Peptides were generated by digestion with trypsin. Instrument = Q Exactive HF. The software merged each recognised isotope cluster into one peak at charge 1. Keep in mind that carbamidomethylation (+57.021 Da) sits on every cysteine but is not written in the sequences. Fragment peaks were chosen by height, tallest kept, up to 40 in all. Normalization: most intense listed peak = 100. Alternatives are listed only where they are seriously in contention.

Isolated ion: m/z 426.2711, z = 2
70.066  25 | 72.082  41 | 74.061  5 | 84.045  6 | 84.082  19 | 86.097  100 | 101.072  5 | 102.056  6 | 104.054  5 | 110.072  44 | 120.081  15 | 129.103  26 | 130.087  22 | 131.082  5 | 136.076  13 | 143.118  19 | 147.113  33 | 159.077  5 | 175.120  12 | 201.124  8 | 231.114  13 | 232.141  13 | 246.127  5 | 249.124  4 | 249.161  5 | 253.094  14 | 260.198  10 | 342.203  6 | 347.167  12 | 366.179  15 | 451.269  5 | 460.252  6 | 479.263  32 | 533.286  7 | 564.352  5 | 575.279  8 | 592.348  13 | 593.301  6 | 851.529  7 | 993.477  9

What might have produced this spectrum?
* HDLLIIK 0.98

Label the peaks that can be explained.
[(84.082, "Imm-K-NH3"), (86.097, "Imm-L/I"), (110.072, "Imm-H"), (129.103, "y(1)-H2O"), (130.087, "y(1)-NH3"), (147.113, "y(1)"), (253.094, "b(2)"), (260.198, "y(2)"), (342.203, "int DLL"), (366.179, "b(3)"), (451.269, "a(4)"), (479.263, "b(4)"), (564.352, "a(5)"), (592.348, "b(5)")]

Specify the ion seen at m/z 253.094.
The m/z 253.094 peak is b(2), meaning the first 2 residues (HD), charge 1+.

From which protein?
DUF1611 domain-containing protein (SRIMR7_33125, A0ABY3Z9L2), residues 245 to 251.